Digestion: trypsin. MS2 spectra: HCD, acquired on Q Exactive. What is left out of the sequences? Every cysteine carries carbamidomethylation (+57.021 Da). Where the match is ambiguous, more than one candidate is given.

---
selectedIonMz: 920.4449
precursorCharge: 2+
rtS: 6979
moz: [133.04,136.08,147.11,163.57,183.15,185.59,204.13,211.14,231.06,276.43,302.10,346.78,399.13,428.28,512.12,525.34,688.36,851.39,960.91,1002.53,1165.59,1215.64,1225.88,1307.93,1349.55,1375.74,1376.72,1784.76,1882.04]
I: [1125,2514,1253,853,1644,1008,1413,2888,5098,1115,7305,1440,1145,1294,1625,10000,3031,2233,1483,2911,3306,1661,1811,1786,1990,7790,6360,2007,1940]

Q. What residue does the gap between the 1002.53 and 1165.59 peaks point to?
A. The two peaks differ by 163.06; this matches tyrosine (Y), residue mass 163.06.

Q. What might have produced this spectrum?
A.
#1 DDAYPLYSDFQPPALK, almost certain

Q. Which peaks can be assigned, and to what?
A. 136.08 = imm(Y), 147.11 = y1, 183.15 = int PL-CO, 211.14 = int PL, 231.06 = b2, 302.10 = b3, 428.28 = y4, 525.34 = y5, 688.36 = y12^2, 1002.53 = y9, 1165.59 = y10, 1375.74 = y12

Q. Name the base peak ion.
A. mz=525.34; ion=y5; description=the last 5 residues (PPALK), charge 1+

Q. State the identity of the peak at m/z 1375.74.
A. The identity of the m/z 1375.74 peak is y12: the last 12 residues (PLYSDFQPPALK), charge 1+.